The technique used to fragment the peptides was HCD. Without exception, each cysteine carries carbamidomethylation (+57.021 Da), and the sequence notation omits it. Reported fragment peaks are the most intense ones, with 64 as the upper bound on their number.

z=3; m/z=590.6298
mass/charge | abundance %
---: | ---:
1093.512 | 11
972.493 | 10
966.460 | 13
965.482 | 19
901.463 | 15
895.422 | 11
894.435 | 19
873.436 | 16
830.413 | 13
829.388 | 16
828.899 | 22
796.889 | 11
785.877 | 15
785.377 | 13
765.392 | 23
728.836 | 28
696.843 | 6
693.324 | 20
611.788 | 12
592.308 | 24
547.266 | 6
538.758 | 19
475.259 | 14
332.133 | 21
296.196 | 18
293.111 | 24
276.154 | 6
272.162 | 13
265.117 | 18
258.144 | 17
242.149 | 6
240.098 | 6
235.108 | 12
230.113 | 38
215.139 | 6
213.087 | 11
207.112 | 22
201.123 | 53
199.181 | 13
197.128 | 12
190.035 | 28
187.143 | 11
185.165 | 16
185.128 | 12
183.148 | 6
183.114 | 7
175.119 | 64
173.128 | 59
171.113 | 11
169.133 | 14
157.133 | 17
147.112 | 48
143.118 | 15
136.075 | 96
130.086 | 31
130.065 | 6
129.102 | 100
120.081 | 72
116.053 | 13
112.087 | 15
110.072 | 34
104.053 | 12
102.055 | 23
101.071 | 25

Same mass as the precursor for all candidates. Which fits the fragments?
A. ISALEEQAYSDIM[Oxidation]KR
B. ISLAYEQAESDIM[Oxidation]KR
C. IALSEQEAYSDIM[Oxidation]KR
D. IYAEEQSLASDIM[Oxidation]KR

B, sequence ISLAYEQAESDIM[Oxidation]KR. The b and y ions that match come to 7 for A, 12 for B, 5 for C and 4 for D.

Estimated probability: 0.99
Peak assignments:
  101.071 immonium Q
  102.055 immonium E
  104.053 immonium M
  112.087 immonium R-NH3
  136.075 immonium Y
  173.128 a(2)
  175.119 y(1)
  183.114 b(2)-H2O
  201.123 b(2)
  272.162 int SLA
  296.196 b(3)-H2O
  538.758 y(9)-NH3²⁺
  547.266 y(9)²⁺
  611.788 y(10)²⁺
  693.324 y(11)²⁺
  696.843 y(12)-CH4SO²⁺
  728.836 y(12)²⁺
  765.392 y(6)
  785.377 y(13)²⁺
  785.877 y(13)²⁺ 13C
  828.899 y(14)²⁺
  894.435 y(7)
  965.482 y(8)
  1093.512 y(9)